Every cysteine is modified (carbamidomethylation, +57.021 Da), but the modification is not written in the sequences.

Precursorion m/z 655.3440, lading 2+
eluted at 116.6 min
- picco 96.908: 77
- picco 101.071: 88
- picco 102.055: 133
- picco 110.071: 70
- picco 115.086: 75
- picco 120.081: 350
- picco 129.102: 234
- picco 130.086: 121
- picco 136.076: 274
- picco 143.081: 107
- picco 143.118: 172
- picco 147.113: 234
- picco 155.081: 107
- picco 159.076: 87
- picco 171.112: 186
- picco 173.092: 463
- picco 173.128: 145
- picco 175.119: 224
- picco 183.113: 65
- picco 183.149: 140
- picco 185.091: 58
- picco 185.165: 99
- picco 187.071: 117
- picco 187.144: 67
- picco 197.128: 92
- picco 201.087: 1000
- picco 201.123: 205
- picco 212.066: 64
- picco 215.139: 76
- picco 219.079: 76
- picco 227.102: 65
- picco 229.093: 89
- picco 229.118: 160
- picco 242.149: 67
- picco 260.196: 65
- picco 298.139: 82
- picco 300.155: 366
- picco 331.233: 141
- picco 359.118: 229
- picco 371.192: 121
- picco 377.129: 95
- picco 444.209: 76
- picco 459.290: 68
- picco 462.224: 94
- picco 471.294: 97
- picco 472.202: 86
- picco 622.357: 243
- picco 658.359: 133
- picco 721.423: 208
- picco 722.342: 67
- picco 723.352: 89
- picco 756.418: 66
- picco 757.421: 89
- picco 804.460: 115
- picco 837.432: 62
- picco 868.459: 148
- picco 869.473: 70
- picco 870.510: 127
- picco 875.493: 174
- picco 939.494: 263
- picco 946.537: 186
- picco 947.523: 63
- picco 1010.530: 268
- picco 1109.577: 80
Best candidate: AEVAAM[Oxidation]VYQALK
ID confidence: 99%
Modifications: oxidation on M6 | Elemental formula: C58H96N14O18S | Precursor error: -1.0 ppm | Intensity explained: 62% | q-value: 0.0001 | Neutral mass: 1308.673 Da | Order not fixed by the main ion series: A1-E2
Peak labels: 147.113: y1 | 260.196: y2 | 331.233: y3 | 459.290: y4 | 622.357: y5 | 721.423: y6 | 868.459: y7 | 939.494: y8 | 1010.530: y9 | 201.087: b2 | 300.155: b3 | 371.192: b4 | 129.102: y1-H2O | 130.086: y1-NH3 | 804.460: y7-CH4SO | 875.493: y8-CH4SO | 946.537: y9-CH4SO | 173.092: a2 | 115.086: int. AA-CO | 143.081: int. AA | 143.118: int. VA-CO | 171.112: int. VA | 201.123: int. EV-CO | 219.079: int. AM[Oxidation] | 229.118: int. EV | 242.149: int. VAA | 101.071: imm(Q) | 102.055: imm(E) | 136.076: imm(Y)

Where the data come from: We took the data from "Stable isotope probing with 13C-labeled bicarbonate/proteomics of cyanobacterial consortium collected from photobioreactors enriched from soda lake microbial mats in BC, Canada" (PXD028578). The sample: organism: cyanobacterial consortium (Candidatus Phormidium alkaliphilum with heterotrophic bacteria); material: cell pellet; treatment: 13C-bicarbonate (2% 13C); setting: stirred photobioreactor, 16:8 h light:dark. Proteins were proteolysed with trypsin. The instrument in this experiment was Q Exactive; ions were fragmented by HCD.